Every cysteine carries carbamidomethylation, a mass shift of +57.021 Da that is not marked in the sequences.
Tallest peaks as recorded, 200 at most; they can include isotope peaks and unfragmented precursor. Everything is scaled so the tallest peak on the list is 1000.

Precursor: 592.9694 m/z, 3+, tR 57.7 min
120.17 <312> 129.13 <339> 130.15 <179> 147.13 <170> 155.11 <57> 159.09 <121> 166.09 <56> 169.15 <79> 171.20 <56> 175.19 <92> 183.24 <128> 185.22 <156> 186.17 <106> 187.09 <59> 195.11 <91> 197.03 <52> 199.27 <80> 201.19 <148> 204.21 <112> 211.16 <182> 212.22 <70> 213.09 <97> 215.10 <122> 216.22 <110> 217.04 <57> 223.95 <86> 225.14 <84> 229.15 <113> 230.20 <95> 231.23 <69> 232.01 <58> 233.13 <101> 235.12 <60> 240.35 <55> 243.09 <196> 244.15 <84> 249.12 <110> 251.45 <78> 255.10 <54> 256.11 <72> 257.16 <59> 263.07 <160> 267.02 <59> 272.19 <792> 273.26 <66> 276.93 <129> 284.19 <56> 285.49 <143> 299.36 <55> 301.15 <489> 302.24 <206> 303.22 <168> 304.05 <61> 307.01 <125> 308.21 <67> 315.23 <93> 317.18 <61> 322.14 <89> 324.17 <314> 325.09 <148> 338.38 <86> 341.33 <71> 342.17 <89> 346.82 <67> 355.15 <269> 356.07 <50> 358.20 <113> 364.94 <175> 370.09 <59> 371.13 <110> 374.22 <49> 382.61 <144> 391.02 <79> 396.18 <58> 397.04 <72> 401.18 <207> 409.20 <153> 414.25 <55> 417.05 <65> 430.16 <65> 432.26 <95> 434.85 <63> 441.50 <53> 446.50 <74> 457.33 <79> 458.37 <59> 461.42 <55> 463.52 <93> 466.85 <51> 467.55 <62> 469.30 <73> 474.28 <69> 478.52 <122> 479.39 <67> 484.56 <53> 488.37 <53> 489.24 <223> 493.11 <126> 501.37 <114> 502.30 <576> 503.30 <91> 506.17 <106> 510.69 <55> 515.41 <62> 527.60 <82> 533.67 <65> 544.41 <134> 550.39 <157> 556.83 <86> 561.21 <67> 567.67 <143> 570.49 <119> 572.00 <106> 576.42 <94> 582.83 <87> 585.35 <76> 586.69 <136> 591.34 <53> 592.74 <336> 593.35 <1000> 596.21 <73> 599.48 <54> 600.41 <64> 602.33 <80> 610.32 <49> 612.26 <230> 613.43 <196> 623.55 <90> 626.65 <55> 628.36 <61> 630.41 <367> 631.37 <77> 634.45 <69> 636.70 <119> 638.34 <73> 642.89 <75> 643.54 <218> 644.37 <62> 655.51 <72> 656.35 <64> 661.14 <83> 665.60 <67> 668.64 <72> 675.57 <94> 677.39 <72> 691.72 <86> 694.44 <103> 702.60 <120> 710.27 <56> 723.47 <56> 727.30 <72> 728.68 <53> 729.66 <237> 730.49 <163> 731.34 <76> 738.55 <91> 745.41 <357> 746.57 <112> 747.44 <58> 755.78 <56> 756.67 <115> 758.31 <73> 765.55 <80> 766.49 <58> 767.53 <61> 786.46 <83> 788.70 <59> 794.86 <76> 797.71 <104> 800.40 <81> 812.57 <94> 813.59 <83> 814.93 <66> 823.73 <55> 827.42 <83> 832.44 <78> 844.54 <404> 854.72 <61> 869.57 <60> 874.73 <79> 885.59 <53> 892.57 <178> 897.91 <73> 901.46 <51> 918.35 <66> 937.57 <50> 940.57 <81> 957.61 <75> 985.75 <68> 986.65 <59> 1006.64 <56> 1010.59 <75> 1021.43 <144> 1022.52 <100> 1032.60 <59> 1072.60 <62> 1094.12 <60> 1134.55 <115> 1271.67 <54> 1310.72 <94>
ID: TKQWVLEFDQTEPR
Confidence: secure, 99%
Modifications: none
Calculated monoisotopic mass: 1775.8842 Da
Mass error: +1.2 ppm
Intensity explained: 17%
Bonds covered: 11 of 13
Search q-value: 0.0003
From protein: ETC complex I subunit (BK022_03090, A0A1S1P4B8)
Position in protein: 21-34
Species: Methylorubrum extorquens
Order not shown by the fragments: T1-Q3
Peaks accounted for: 120.17 imm(F), 159.09 imm(W), 175.19 y1+, 272.19 y2+, 358.20 b3+, 401.18 y3+, 502.30 y4+, 503.30 y4+ M+1, 544.41 b4+, 630.41 y5+, 631.37 y5+ M+1, 638.34 b10++, 745.41 y6+, 746.57 y6+ M+1, 885.59 b7+, 1021.43 y8+, 1022.52 y8+ M+1, 1032.60 b8+, 1134.55 y9+

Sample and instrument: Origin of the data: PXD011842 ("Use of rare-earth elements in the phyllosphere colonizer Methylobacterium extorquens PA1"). The biological source of the sample is Methylorubrum extorquens PA1. The sample: strain: PA1; material: bacterial cells. The proteins had been digested by trypsin. MS instrument: Orbitrap Fusion | fragmentation: HCD. Expect fragment mass errors of up to 0.5 m/z.